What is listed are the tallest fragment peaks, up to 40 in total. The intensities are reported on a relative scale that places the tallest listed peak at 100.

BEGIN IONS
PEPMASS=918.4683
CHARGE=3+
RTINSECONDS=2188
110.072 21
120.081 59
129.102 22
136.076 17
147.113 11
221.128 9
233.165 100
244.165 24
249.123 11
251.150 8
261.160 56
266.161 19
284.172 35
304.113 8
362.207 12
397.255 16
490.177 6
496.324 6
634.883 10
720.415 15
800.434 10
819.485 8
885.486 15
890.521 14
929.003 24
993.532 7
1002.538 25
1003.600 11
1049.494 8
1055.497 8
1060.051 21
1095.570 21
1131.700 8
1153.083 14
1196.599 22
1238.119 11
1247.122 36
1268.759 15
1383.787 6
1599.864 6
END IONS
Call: IFTSDADFSGITDDHKLAVSHVIHK (prob. 99%)
PTMs: none; Molecular formula: C123H189N33O39; Monoisotopic mass: 2752.3820 Da; Explained intensity: 92%; Cleavages seen: 20 of 24; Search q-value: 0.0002
Marked peaks: 147.11 (y1); 284.17 (y2); 397.26 (y3); 496.32 (y4); 720.42 (y6); 819.49 (y7); 890.52 (y8); 1003.60 (y9); 1131.70 (y10); 1268.76 (y11); 634.88 (y11^2); 1383.79 (y12); 1599.86 (y14); 800.43 (y14^2); 885.49 (y16^2); 929.00 (y17^2); 1002.54 (y18^2); 1060.05 (y19^2); 1095.57 (y20^2); 1153.08 (y21^2); 1196.60 (y22^2); 1247.12 (y23^2); 261.16 (b2); 362.21 (b3); 129.10 (y1-H2O); 266.16 (y2-H2O); 993.53 (y18-H2O^2); 1238.12 (y23-H2O^2); 233.17 (a2); 221.13 (int. FT-CO); 249.12 (int. FT); 251.15 (int. IH); 304.11 (int. TSD); 110.07 (imm(H)); 120.08 (imm(F))

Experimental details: Enzyme: trypsin. Instrument of acquisition: Q Exactive HF-X.